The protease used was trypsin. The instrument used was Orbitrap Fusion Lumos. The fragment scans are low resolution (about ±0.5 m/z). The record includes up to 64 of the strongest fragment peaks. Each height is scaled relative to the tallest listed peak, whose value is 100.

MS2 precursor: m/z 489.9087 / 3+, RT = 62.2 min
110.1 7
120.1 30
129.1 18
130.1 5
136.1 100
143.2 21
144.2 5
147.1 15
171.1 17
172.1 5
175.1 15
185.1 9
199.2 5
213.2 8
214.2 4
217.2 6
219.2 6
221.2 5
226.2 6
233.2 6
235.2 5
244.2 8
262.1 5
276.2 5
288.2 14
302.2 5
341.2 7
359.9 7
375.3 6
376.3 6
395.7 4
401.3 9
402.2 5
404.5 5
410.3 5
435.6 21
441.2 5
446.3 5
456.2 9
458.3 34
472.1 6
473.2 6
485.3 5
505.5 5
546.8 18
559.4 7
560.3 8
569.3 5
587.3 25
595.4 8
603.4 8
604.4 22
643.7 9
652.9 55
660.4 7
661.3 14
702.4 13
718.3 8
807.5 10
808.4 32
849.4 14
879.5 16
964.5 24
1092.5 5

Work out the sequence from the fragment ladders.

The neutral mass of the precursor (m/z 489.9087, 3+) is 1466.704 Da.

y series, C-terminal end first, starting from the mass of water plus a proton (19.018):
y1 175.1: +156.1 = R
y2 288.2: +113.1 = L/I
y3 401.3: +113.1 = L/I
y4 458.3: +57.0 = G
y5 587.3: +129.0 = E
y6 702.4: +115.1 = D
y7 849.4: +147.0 = F
y8 964.5: +115.1 = D
y9 1092.5: +128.0 = K/Q
Delta mass, final y ion to intact peptide (MH+): 375.2 = residues not identified by this step

Reading, N- to C-terminus: [gap 375.2](K/Q)DFDEGLLR (unresolved stretches are given as masses). Leu and Ile weigh the same, so both are written L.

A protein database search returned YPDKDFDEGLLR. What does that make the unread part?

- YPD: calculated 375.143, observed 375.2
Total: 1466.704 Da calculated, 1466.704 Da from the precursor.

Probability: 0.99
Labelled peaks: 136.1 imm. Y, 652.9 y11^2+, 458.3 y4, 120.1 imm. F, 587.3 y5, 964.5 y8, 604.4 y10^2+, 435.6 y11^3+, 546.8 y9^2+, 175.1 y1, 288.2 y2, 849.4 y7, 702.4 y6, 401.3 y3, 595.4 y10-18^2+, 376.3 b3, 233.2 a2, 569.3 y5-18, 1092.5 y9